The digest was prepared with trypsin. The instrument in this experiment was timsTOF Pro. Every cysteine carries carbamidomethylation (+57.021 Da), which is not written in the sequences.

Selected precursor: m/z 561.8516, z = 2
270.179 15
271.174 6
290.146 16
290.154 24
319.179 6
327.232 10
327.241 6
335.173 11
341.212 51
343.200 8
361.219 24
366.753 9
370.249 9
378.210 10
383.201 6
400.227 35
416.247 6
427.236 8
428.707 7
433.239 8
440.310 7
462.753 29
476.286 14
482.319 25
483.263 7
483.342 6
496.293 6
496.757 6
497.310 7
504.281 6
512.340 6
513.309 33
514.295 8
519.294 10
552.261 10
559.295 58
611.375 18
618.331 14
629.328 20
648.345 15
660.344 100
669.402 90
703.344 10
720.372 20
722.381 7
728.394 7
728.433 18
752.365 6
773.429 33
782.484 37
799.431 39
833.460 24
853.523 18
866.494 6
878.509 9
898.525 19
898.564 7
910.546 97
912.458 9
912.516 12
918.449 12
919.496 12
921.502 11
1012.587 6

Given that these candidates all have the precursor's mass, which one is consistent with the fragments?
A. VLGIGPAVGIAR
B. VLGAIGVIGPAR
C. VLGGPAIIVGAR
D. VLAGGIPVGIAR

B, sequence VLGAIGVIGPAR.

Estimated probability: 0.99
Marked peaks: 270.179 (b3), 341.212 (b4), 343.200 (y3), 383.201 (y4-NH3), 400.227 (y4), 496.293 (y5-NH3), 513.309 (y5), 669.402 (y7), 782.484 (y8), 853.523 (y9), 910.546 (y10)